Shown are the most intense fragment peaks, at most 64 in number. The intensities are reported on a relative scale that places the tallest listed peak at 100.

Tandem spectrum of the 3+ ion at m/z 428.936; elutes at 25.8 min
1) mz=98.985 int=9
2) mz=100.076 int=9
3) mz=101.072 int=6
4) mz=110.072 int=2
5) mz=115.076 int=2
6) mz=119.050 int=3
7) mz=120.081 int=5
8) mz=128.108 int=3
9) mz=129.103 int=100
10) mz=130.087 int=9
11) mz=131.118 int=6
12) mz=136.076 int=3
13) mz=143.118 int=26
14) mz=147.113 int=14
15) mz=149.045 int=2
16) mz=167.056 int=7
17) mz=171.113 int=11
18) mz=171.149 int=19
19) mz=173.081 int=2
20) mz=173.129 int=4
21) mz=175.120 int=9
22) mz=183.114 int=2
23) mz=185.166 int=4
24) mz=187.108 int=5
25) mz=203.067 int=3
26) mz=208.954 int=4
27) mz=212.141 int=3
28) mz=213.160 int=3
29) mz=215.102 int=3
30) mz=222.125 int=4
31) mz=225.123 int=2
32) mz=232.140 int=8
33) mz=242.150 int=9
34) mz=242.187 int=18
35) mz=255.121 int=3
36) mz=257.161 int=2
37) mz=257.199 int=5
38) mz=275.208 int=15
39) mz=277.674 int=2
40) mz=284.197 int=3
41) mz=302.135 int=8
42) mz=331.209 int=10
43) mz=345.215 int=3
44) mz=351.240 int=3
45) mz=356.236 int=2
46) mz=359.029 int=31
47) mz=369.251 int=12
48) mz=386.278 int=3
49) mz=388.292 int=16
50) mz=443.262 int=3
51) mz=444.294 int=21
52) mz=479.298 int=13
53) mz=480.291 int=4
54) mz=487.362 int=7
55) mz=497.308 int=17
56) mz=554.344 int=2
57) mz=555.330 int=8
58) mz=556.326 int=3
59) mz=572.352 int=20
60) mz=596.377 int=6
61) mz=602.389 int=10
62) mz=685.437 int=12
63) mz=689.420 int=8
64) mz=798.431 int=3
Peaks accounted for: y(1) = 147.113 | y(2) = 275.208 | y(3) = 388.292 | y(4) = 487.362 | y(5) = 602.389 | y(6) = 689.420 | y(6) 2+ = 345.215 | b(3) = 369.251 | b(4) = 497.308 | b(5) = 596.377 | b(7) = 798.431 | y(1)-H2O = 129.103 | y(1)-NH3 = 130.087 | y(2)-H2O = 257.199 | b(3)-H2O = 351.240 | b(4)-H2O = 479.298 | a(1) = 100.076 | a(2) = 213.160 | VSD internal = 302.135 | KQVS internal = 443.262 | imm. Q = 101.072
Top hit: (fo)-VLKQVSDVLKK
P(correct): 0.85
Alternative assignments: other, probability 0.15
Modifications: formylation on the N-terminus; Calculated monoisotopic mass: 1283.7813 Da; Explained intensity: 47%; Backbone bonds with an ion: 8 of 10; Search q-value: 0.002; Source protein: OmpA-like domain-containing protein (NITMOv2_2507, A0A0K2GD97); Protein positions: 406-416; Neutral mass: 1283.786 Da

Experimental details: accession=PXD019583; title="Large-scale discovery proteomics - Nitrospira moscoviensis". The sample derives from Nitrospira moscoviensis. Recorded for this sample: strain: M-1; genome: NZ_CP011801.1; material: cells; medium: NOB mineral salts medium with nitrite; setting: membrane bioreactor, steady state; extract: membrane protein fraction (DDM solubilised). The protein sample was treated with trypsin for digestion. Spectra from Q Exactive.